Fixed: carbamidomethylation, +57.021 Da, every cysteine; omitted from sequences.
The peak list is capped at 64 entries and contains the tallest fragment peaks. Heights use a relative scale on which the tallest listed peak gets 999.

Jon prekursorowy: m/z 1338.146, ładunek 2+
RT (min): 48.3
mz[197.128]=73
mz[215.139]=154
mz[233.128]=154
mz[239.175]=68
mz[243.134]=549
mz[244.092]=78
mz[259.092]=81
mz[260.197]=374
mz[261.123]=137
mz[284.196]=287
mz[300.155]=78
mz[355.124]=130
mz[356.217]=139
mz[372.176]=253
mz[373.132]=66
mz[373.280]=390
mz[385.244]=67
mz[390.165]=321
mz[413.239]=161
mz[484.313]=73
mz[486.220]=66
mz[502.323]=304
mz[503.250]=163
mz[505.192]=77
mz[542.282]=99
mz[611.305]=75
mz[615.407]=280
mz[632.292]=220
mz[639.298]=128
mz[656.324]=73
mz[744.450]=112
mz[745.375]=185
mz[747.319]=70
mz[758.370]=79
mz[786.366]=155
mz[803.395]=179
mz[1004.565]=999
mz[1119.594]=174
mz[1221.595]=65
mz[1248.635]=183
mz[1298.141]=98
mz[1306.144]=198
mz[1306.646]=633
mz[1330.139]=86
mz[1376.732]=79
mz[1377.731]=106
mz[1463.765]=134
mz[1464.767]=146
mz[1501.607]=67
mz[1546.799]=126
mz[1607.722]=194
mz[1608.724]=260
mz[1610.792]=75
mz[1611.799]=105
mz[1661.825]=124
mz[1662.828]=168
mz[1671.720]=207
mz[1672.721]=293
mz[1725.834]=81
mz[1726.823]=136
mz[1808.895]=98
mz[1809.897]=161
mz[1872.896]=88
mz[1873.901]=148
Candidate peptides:
* GILEENFFDM[Oxidation]SKEDPYELELLK: almost certain, 99%
Calculated mass: 2674.2724 Da | Backbone bonds with an ion: 17 of 21 | Organism: Acetivibrio thermocellus | Stretches of unproven order: G1-L3, P15-Y16, L21-K22
Annotated peaks:
- y8+, 1004.565
- int. LE, 243.134
- y3+, 373.280
- y2+, 260.197
- int. PYE, 390.165
- y4+, 502.323
- b14+ iso1, 1672.721
- b3+, 284.196
- y5+, 615.407
- b14-CH4SO+ iso1, 1608.724
- int. LEE, 372.176
- int. PYELE, 632.292
- b14+, 1671.720
- p-CH4SO++, 1306.144
- b14-CH4SO+, 1607.722
- int. PYELEL, 745.375
- y10+, 1248.635
- b7+, 803.395
- y9+, 1119.594
- y14-CH4SO+ iso1, 1662.828
- int. PYEL, 503.250
- y15-CH4SO+ iso1, 1809.897
- b4+, 413.239
- b7-NH3+, 786.366
- int. PY-CO, 233.128
- int. LE-CO, 215.139
- y15+ iso1, 1873.901
- y12+ iso1, 1464.767
- int. ILE, 356.217
- int. PY, 261.123
- y14+ iso1, 1726.823
- y12+, 1463.765
- b6-NH3+, 639.298
- y13-CH4SO+, 1546.799
- y14-CH4SO+, 1661.825
- y6+, 744.450
- y11+ iso1, 1377.731
- y13+ iso1, 1611.799
- b5+, 542.282
- y15-CH4SO+, 1808.895
- y15+, 1872.896
- y14+, 1725.834
- int. EE, 259.092
- y11+, 1376.732
- int. EN, 244.092
- int. EDPY, 505.192
- y13+, 1610.792
- b6+, 656.324
- y4-H2O+, 484.313
- a4+, 385.244
- int. LEEN, 486.220

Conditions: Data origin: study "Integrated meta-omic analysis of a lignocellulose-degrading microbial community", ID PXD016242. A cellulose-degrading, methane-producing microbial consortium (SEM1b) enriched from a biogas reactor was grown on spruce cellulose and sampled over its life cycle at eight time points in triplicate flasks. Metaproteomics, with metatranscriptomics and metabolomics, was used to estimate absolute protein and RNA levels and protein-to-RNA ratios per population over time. Sample details: organism: SEM1b microbial consortium (Ruminiclostridium thermocellum, Coprothermobacter proteolyticus, Methanothermobacter thermautotrophicus and others); material: cells from culture; medium: spruce cellulose medium; time: 13 h. The digest was prepared with trypsin. The measurements used Q Exactive as the mass spectrometer and HCD for fragmentation.